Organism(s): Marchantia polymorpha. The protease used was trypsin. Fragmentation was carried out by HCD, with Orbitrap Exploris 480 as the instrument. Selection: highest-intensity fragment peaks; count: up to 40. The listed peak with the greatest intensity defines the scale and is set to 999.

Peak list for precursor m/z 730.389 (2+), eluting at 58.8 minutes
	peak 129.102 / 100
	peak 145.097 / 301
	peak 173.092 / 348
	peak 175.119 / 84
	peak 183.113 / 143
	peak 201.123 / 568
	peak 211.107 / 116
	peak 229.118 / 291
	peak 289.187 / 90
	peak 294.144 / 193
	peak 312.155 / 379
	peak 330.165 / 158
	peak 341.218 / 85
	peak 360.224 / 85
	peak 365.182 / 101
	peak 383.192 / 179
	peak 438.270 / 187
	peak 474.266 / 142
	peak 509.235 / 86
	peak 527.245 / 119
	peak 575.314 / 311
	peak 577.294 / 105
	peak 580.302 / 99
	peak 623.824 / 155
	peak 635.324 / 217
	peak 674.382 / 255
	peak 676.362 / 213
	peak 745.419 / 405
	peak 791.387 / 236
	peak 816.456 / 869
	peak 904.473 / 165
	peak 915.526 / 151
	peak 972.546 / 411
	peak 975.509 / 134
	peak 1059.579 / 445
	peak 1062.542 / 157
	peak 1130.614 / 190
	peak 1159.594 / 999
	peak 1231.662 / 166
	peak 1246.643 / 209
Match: EVTASGVAAVTNAAAK - 99%
PTMs: none | Chemical formula: C61H106N18O23 | Matched intensity: 57% | Protein: CRAL-TRIO domain-containing protein (AXG93_725s1190, A0A176WE05) | Position in protein: 309-324 | Taxon: Marchantia polymorpha | Observed mass: 1458.763 Da | Order not shown by the fragments: E1-V2, A14-K16
Peak annotations:
- y1-H2O, 129.102
- a2, 201.123
- b2-H2O, 211.107
- b2, 229.118
- y3, 289.187
- b3-H2O, 312.155
- b3, 330.165
- internal VAAV, 341.218
- y4, 360.224
- b4-H2O, 383.192
- y5, 474.266
- b6-H2O, 527.245
- y6, 575.314
- y7, 674.382
- y8, 745.419
- y9, 816.456
- y10, 915.526
- y11, 972.546
- y12, 1059.579
- y13, 1130.614
- y14, 1231.662
Looks chimeric with: TAQPSALDVSVSER, 2+, precursor 730.37. Ions: b2 173.092, y1 175.119, y5 577.294, y6 676.362, y7 791.387, y8 904.473, y9 975.509, y10 1062.542, y11 1159.594